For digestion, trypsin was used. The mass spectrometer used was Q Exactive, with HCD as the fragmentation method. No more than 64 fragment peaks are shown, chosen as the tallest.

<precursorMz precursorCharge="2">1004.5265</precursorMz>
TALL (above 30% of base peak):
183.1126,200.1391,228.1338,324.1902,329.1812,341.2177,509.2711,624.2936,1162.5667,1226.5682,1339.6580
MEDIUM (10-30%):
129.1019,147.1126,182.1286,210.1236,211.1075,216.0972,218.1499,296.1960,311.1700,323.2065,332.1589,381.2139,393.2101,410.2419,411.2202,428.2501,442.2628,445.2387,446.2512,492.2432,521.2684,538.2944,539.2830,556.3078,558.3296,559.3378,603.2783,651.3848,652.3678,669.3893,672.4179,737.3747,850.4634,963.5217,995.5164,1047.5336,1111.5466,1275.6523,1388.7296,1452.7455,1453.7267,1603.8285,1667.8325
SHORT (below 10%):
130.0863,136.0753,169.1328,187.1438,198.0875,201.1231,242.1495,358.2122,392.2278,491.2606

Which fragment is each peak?
129.1019 = y1-H2O; 130.0863 = y1-NH3; 136.0753 = immonium Y; 147.1126 = y1; 198.0875 = SQ-H2O internal; 200.1391 = a2; 201.1231 = y2-NH3; 210.1236 = b2-H2O; 211.1075 = b2-NH3; 216.0972 = SQ internal; 218.1499 = y2; 228.1338 = b2; 242.1495 = QL internal; 311.1700 = LSQ-H2O internal; 323.2065 = b3-H2O; 324.1902 = b3-NH3; 329.1812 = LSQ internal; 341.2177 = b3; 381.2139 = y3; 410.2419 = b4-H2O; 411.2202 = b4-NH3; 428.2501 = b4; 442.2628 = LSQL internal; 491.2606 = y4-H2O; 492.2432 = y4-NH3; 509.2711 = y4; 538.2944 = b5-H2O; 539.2830 = b5-NH3; 556.3078 = b5; 624.2936 = y5; 651.3848 = b6-H2O; 652.3678 = b6-NH3; 669.3893 = b6; 737.3747 = y6; 850.4634 = y7; 995.5164 = precursor-H2O²⁺; 1111.5466 = y9; 1162.5667 = y10-CH4SO; 1226.5682 = y10; 1275.6523 = y11-CH4SO; 1339.6580 = y11; 1452.7455 = y12; 1603.8285 = y14-CH4SO; 1667.8325 = y14

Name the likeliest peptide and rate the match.
QVLSQLIDNM[Oxidation]LLDQYAK
Certainty: secure, 99%
Could also be: nothing close

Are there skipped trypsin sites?
No missed cleavages.